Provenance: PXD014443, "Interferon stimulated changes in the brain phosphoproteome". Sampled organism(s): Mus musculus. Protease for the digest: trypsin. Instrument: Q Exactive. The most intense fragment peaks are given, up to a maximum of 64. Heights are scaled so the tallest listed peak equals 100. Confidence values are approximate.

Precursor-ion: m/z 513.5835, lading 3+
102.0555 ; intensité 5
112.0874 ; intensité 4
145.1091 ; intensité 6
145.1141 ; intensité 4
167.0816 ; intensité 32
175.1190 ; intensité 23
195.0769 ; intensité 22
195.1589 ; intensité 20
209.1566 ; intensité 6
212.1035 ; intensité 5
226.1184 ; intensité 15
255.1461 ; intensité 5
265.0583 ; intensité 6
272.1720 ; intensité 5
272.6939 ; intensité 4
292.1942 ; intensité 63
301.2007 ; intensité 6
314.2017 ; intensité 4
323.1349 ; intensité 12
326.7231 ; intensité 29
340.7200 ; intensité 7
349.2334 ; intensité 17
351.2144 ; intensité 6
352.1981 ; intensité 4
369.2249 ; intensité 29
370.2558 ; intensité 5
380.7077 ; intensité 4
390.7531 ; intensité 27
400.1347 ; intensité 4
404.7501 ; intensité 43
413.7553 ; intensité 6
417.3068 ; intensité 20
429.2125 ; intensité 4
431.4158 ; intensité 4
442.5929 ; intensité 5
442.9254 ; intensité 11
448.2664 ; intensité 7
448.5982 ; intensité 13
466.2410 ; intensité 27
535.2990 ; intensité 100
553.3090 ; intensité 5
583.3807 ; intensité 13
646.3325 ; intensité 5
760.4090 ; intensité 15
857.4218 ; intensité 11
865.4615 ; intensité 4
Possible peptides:
1. [iTRAQ4plex]-K[iTRAQ4plex]PS[Phospho]PQPS[Phospho]PPR (confident, 99%)
Mods: an iTRAQ 4-plex tag on the N-terminus, an iTRAQ 4-plex tag on K1, phosphorylation on S3 and phosphorylation on S7
Formula: C56[13C]6H105N17[15N]2O22P2
Error: -0.8 ppm
Protein's organism: Mus musculus
Precursor neutral mass: 1537.729 Da
Stretches of unproven order: P2-S7
Peak assignments: y1 = 175.1190, y2 = 272.1720, y3 = 369.2249, b1 = 417.3068, b1++ = 209.1566, y2-NH3 = 255.1461, y3-H2O = 351.2144, y3-NH3 = 352.1981, y5-H3PO4 = 535.2990, b3-H3PO4 = 583.3807, b3-H3PO4++ = 292.1942, b4-H3PO4++ = 340.7200, b4-H2O++ = 380.7077, b5-H3PO4++ = 404.7501, PQ internal = 226.1184, PS[Phospho] internal = 265.0583, immonium R-NH3 = 112.0874, intact tag = 145.1091